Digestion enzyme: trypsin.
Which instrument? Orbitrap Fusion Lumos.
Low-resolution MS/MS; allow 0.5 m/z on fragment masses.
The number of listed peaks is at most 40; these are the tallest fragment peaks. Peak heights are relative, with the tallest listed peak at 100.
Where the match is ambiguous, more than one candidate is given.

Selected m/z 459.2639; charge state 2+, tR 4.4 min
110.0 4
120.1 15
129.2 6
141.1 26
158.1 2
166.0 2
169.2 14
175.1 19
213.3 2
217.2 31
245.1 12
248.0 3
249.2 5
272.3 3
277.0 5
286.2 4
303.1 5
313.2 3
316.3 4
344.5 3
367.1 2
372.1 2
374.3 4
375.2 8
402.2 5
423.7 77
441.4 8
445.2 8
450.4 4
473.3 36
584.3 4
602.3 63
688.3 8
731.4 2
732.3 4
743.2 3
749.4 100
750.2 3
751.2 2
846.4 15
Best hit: APFEAVKR
Estimated confidence: 99%
Molecular formula: C42H68N12O11 | Error: +0.2 ppm | Bonds covered: 7 of 7 | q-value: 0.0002 | Observed mass: 916.513 Da | Residues the ladder does not order: none
Peaks accounted for: y6 749.4, y7^2 423.7, y5 602.3, y4 473.3, a2 141.1, y1 175.1, imm F 120.1, y7 846.4, b2 169.2, b4 445.2, y6^2 375.2, y3 402.2, y2 303.1, y5-H2O 584.3, b3 316.3, y2-NH3 286.2, precursor-H2O^2 450.4, y6-NH3 732.3, y6+i 750.2, y6-H2O 731.4, y1-NH3 158.1